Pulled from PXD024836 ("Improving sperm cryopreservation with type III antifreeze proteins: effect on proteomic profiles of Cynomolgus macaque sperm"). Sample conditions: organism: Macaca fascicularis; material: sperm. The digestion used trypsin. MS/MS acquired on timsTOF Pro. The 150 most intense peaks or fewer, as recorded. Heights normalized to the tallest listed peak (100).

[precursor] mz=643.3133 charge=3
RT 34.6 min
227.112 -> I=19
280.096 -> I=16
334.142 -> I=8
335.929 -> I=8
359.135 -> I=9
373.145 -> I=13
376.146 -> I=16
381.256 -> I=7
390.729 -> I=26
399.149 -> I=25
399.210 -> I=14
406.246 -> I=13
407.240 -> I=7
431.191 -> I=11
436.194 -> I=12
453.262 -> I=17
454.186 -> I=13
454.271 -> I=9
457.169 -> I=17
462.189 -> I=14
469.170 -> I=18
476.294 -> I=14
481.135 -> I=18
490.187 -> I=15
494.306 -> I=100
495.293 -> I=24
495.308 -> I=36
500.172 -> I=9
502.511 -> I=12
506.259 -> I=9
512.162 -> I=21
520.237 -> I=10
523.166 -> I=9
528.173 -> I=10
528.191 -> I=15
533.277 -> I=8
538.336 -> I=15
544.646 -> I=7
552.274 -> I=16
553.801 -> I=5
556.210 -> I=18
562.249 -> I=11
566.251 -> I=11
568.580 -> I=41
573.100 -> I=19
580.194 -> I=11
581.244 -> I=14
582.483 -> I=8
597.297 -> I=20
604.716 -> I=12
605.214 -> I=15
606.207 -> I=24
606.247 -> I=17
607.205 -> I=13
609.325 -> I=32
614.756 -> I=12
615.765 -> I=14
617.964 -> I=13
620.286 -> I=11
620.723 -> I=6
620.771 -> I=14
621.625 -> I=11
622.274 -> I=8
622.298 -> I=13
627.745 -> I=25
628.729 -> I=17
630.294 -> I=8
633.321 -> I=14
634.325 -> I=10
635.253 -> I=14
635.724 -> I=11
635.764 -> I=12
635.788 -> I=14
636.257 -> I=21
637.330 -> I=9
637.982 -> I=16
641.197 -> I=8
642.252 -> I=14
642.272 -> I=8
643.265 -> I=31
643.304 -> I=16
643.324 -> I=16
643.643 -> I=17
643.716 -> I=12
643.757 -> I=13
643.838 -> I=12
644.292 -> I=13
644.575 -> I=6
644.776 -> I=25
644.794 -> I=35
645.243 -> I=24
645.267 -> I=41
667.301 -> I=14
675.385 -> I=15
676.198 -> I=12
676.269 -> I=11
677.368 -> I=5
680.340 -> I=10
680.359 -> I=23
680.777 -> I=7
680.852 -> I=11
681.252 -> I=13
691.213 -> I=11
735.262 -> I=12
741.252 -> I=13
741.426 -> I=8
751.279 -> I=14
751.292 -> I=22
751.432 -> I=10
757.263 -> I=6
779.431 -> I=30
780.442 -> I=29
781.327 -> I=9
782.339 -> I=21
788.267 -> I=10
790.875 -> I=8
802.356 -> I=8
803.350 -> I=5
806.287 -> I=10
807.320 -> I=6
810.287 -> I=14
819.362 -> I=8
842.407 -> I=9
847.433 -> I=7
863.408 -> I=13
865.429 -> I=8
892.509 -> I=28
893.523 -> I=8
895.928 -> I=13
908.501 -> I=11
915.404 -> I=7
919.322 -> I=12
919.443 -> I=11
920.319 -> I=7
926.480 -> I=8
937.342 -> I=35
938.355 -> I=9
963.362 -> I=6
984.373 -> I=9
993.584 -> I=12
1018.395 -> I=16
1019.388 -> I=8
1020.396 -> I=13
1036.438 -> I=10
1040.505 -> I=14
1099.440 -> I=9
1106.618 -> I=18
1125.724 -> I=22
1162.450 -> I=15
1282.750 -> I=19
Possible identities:
1. QESYDQADVLVADPHLK (firm, 99%)
Modifications: none
Formula: C84H130N22O30
Monoisotopic mass: 1926.9323 Da
Precursor mass error: -7.4 ppm
Matched intensity: 21%
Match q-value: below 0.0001
Neutral mass: 1926.918 Da
Order taken from the database: Q1-Q6, P14-K17
Explained peaks: 494.306 [y4], 495.308 [y4 13C], 937.342 [b8], 609.325 [y5], 779.431 [y7], 892.509 [y8], 606.207 [b5-NH3], 680.359 [y6], 751.292 [b6], 1106.618 [y10], 1018.395 [b9-H2O], 490.187 [b4-H2O], 605.214 [b5-H2O], 476.294 [y4-H2O], 607.205 [b5-NH3 13C], 919.322 [b8-H2O], 1036.438 [b9], 920.319 [b8-H2O 13C], 553.801 [y10++]